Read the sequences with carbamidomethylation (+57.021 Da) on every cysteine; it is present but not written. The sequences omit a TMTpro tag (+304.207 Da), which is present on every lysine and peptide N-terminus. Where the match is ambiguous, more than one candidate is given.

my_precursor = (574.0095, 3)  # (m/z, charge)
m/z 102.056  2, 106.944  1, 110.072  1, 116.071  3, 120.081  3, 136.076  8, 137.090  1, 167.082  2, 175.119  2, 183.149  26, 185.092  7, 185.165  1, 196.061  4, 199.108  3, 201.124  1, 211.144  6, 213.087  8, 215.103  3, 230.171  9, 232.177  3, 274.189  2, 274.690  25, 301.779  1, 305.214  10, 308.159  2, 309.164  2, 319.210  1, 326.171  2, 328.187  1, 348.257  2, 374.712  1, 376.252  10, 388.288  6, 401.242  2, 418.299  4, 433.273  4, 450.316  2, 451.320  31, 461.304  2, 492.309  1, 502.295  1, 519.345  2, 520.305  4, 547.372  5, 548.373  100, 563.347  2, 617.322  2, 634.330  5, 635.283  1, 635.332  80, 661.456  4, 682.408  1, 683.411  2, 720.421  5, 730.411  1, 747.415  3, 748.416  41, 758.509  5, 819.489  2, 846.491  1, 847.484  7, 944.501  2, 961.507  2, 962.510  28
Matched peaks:
548.373: y2
635.332: b4
748.416: b5
451.320: y1
962.510: b7
183.149: internal-PL-CO
274.690: y2^2
305.214: tag ion
376.252: b1
213.087: internal-DP
847.484: b6
185.092: internal-DP-CO
211.144: internal-PL
720.421: a5
758.509: y4
433.273: b2
520.305: b3
661.456: y3
215.103: internal-VD
348.257: a1
819.489: a6
617.322: b4-H2O
944.501: b7-H2O
326.171: internal-DPL
502.295: b3-H2O
328.187: internal-DLV
730.411: b5-H2O
492.309: a3
Ranking: {"AGSDLVDPLPK": 0.99}
PTMs: only the fixed ones | Intensity explained: 82% | Bond coverage: 10 of 10 | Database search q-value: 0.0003 | Observed mass: 1719.007 Da | Residues the ladder does not order: none

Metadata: Taxonomy: Arabidopsis thaliana. Experimental condition: material: seedlings; medium: MS solid medium. enzyme=trypsin. MS/MS on Q Exactive HF, fragmentation by HCD.